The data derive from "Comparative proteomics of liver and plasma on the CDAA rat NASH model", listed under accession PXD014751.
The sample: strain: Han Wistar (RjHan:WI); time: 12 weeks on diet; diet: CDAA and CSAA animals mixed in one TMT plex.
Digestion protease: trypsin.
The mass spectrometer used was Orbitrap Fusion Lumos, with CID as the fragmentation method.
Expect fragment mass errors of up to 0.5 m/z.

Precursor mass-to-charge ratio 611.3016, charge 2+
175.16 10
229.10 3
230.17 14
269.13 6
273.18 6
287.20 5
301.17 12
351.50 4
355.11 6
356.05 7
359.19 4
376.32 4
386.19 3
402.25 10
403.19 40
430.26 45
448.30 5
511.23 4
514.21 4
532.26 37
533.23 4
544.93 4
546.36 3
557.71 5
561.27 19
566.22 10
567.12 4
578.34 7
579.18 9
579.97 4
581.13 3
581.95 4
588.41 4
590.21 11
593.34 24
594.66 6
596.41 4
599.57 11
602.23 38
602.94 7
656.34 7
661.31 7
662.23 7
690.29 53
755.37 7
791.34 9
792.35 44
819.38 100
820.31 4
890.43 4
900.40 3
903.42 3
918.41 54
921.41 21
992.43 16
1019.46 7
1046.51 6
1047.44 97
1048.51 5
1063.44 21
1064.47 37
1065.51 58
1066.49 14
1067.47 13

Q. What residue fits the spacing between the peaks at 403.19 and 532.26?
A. The step is 129.07; glutamate (E) has residue mass 129.04 and matches it.

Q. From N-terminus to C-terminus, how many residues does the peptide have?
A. Residue count: 8.

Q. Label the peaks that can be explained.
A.
| m/z | ion |
|---|---|
| 175.16 | y1 |
| 273.18 | a1 |
| 287.20 | y2-NH3 |
| 301.17 | b1 |
| 386.19 | y3-NH3 |
| 402.25 | a2 |
| 403.19 | y3 |
| 430.26 | b2 |
| 514.21 | y4-H2O |
| 532.26 | y4 |
| 561.27 | b3 |
| 602.23 | parent-H2O²⁺ |
| 661.31 | y5 |
| 690.29 | b4 |
| 791.34 | a5 |
| 792.35 | y6 |
| 819.38 | b5 |
| 820.31 | b5 13C |
| 890.43 | a6 |
| 900.40 | b6-H2O |
| 903.42 | y7-H2O |
| 918.41 | b6 |
| 921.41 | y7 |
| 1019.46 | a7 |
| 1047.44 | b7 |
| 1048.51 | b7 13C |

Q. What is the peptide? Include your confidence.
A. [TMT6plex]-AEMEEVER, probability 99%

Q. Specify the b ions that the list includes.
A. b1, b2, b3, b4, b5, b6 and b7.

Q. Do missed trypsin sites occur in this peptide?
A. There are none.